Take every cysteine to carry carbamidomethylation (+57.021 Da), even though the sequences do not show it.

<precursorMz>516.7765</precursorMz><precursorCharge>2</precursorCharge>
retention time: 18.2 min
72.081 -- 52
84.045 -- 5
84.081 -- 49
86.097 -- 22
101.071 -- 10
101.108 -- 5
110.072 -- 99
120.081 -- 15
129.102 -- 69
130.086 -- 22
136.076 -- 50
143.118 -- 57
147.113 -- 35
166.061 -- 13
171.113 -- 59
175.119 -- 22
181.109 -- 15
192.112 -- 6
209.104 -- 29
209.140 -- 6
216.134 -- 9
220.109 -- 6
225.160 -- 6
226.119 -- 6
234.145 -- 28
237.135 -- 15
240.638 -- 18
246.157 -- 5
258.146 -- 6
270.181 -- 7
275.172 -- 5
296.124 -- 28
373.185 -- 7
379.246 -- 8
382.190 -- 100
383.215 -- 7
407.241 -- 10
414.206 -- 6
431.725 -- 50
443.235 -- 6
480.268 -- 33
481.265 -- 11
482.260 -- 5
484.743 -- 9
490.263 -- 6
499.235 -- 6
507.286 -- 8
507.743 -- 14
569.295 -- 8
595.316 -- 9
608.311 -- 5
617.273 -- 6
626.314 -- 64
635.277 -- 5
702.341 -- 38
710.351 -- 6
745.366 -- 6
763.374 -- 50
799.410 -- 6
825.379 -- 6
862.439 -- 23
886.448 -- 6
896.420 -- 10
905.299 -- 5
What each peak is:
- immonium V, 72.081
- immonium K-NH3, 84.081
- immonium K, 101.108
- immonium H, 110.072
- immonium F, 120.081
- y1-H2O, 129.102
- y1-NH3, 130.086
- a2, 143.118
- y1, 147.113
- b2, 171.113
- internal VH-CO, 209.140
- y2-H2O, 216.134
- y2, 234.145
- internal VH, 237.135
- b3, 270.181
- y7-H2O++, 373.185
- a4, 379.246
- y7++, 382.190
- b4, 407.241
- y8++, 431.725
- y4, 482.260
- y5, 569.295
- y6, 626.314
- y7-H2O, 745.366
- y7, 763.374
- b8, 799.410
- y8, 862.439
- b9, 886.448
Candidate: AVVHGSTFSK, firm, 99%
Chemical formula: C46H73N13O14; Calculated monoisotopic mass: 1031.5400 Da; Error: -1.5 ppm; Bond coverage: 7 of 9; Neutral mass: 1031.538 Da; Stretches of unproven order: A1-V2, T7-F8

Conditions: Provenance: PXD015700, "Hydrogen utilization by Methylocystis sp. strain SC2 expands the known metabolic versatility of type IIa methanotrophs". The sample material stems from Methylocystis hydrogenophila. Sample conditions: strain: SC2; material: cells. Protein digestion was performed with trypsin. MS/MS acquired on Q Exactive.